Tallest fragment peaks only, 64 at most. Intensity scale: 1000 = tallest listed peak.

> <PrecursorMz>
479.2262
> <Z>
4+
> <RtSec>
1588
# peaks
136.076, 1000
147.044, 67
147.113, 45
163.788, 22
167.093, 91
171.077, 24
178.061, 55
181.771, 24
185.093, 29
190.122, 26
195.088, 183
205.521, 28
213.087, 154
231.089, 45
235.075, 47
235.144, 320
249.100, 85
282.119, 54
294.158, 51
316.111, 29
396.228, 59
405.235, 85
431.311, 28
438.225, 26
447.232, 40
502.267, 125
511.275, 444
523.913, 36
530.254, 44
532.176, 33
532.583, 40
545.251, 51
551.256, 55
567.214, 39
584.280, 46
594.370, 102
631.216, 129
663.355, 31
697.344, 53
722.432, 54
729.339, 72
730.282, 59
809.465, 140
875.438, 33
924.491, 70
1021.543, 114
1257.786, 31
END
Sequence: YVGHSM(+15.99)SDPDSQYRKK
Estimated probability: 99%
Other contenders: none
Modifications: oxidation on M6 | Precursor mass error: +1.0 ppm | Bonds covered: 10 of 15 | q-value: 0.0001 | Measured neutral mass: 1912.876 Da | Residues whose order the peaks leave open: G3-H4, S5-D8, R14-K15
Assignments:
* 136.076 = immonium Y
* 511.275 = y8++
* 235.144 = a2
* 195.088 = int GH
* 213.087 = int DP
* 809.465 = y6
* 502.267 = y8-H2O++
* 1021.543 = y8
* 594.370 = y4
* 167.093 = int GH-CO
* 405.235 = y6++
* 729.339 = y12++
* 924.491 = y7
* 396.228 = y6-H2O++
* 551.256 = y14+++
* 722.432 = y5
* 282.119 = int GHS
* 697.344 = y12-CH4SO++
* 294.158 = int VGH
* 235.075 = int SM(+15.99)
* 584.280 = y15+++
* 147.113 = y1
* 185.093 = int DP-CO
* 431.311 = y3

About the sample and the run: Organisms in this study: Leishmania tarentolae and Trypanosoma cruzi cruzi. Proteolysis was carried out with trypsin. Instrument for these spectra: Q Exactive.